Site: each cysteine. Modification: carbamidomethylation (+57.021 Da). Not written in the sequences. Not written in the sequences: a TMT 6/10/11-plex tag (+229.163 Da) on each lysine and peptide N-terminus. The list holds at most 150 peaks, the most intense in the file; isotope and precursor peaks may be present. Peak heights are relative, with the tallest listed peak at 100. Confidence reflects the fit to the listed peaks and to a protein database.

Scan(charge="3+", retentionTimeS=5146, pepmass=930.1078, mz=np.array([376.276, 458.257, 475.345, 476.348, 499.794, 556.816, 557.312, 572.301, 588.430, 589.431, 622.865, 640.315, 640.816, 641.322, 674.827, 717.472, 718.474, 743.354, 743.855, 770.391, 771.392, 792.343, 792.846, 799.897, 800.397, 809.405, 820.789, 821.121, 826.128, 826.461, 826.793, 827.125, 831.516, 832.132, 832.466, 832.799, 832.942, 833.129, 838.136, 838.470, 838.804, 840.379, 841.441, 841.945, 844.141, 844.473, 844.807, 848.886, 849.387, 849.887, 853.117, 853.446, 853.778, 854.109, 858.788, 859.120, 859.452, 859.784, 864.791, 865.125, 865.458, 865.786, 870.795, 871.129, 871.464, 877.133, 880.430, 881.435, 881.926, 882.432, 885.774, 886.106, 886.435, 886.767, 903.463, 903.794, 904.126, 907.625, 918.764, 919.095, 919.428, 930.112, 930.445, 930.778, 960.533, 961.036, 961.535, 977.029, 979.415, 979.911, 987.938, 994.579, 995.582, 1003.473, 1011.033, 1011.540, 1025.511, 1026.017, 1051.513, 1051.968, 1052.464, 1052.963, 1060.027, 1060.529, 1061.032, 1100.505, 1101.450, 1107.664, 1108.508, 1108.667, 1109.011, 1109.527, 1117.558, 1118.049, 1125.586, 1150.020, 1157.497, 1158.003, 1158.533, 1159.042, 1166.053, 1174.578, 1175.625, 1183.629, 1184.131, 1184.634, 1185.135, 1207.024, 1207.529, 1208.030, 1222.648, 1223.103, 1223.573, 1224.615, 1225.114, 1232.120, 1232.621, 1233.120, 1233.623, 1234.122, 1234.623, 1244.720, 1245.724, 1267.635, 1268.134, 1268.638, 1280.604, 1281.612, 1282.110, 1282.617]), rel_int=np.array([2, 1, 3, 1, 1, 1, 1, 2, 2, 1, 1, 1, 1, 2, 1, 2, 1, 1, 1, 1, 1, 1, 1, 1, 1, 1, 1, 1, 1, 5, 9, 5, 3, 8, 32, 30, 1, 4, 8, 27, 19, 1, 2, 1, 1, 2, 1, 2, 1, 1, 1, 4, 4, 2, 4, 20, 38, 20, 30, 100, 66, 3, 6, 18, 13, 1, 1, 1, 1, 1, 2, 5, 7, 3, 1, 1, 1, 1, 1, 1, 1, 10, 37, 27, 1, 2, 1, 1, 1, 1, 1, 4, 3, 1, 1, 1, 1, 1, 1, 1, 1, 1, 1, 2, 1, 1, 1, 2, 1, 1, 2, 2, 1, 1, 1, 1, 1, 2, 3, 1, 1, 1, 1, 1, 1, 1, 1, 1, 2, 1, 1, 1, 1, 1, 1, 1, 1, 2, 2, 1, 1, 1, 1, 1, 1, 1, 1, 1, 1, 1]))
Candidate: NNNS(+79.97)KNS(+79.97)S(+79.97)HLYNEIVK (0.90)
PTMs: phosphorylation on S4, phosphorylation on S7 and phosphorylation on S8
Elemental formula: C102[13C]12H188N28[15N]3O43P3
Calculated mass: 2787.3004 Da
Precursor error: +0.4 ppm
Bonds covered: 11 of 15
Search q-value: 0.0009
Protein match: Uncharacterized protein (PF3D7_0308300, O77324)
Protein's organism: Plasmodium falciparum
Precursor neutral mass: 2787.302 Da
Marked peaks:
y1 376.28
b2 458.26
y2 475.35
y2 isotope 476.35
b5-H3PO4 2+ 499.79
b6-H3PO4 2+ 556.82
b6-H3PO4 2+ isotope 557.31
b3 572.30
y3 588.43
y3 isotope 589.43
y8 2+ 622.87
b7-H3PO4 2+ 640.32
b7-H3PO4 2+ isotope 640.82
b4-H3PO4 641.32
y4 717.47
y4 isotope 718.47
b9-H3PO4 2+ 792.34
b9-H3PO4 2+ isotope 792.85
y5 831.52
b10-H3PO4 2+ 848.89
b10-H3PO4 2+ isotope 849.39
b10-H3PO4 2+ 2nd isotope 849.89
precursor 3+ 930.11
b11 2+ 979.42
b11 2+ isotope 979.91
y6 994.58
y6 isotope 995.58
y12 2+ 1025.51
y12 2+ isotope 1026.02
b13-H3PO4 2+ 1051.97
b13-H3PO4 2+ isotope 1052.46
b13-H3PO4 2+ 2nd isotope 1052.96
y13-H3PO4 2+ 1060.03
y13-H3PO4 2+ isotope 1060.53
y13-H3PO4 2+ 2nd isotope 1061.03
y13-NH3 2+ 1100.51
y7 1107.66
b14-H3PO4 2+ 1108.51
y7 isotope 1108.67
b14-H3PO4 2+ isotope 1109.01
b14 2+ 1157.50
b15 2+ 1207.02
b15 2+ isotope 1207.53
b15 2+ 2nd isotope 1208.03
y8 1244.72
y8 isotope 1245.72

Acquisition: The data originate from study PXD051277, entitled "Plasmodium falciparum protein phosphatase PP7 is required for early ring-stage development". Source organism: Plasmodium falciparum 3D7. Proteolysis was carried out with trypsin. Fragmentation by CID; spectra measured on Orbitrap Eclipse.